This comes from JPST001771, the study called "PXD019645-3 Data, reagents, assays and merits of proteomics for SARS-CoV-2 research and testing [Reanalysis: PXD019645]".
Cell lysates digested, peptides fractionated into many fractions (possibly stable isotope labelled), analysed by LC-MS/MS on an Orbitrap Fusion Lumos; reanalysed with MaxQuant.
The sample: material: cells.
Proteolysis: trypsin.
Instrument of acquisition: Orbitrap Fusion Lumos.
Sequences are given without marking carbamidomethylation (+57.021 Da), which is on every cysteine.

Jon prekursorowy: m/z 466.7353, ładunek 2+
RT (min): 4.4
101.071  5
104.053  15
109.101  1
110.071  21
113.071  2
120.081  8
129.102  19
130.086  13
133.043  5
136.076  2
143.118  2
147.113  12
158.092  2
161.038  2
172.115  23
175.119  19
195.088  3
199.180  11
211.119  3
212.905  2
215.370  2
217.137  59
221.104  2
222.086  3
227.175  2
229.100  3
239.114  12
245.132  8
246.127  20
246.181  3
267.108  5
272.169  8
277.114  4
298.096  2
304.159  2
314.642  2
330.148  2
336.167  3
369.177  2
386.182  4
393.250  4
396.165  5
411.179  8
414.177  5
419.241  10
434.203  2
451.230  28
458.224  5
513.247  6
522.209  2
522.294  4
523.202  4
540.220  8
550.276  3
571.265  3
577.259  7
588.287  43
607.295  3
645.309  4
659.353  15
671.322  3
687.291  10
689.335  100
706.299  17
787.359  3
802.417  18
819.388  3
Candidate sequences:
1. CLHEFVK	99%
Elemental formula: C42H65N11O11S
Monoisotopic mass: 931.4586 Da
Explained intensity: 27%
Cleavages seen: 5 of 6
Ion assignments: 147.113 [y1], 246.181 [y2], 393.250 [y3], 522.294 [y4], 659.353 [y5], 411.179 [b3], 540.220 [b4], 687.291 [b5], 129.102 [y1-H2O], 130.086 [y1-NH3], 522.209 [b4-H2O], 133.043 [a1], 246.127 [a2], 458.224 [prec-NH3 2+], 396.165 [int. HEF-H2O], 414.177 [int. HEF], 513.247 [int. HEFV], 110.071 [imm(H)], 120.081 [imm(F)]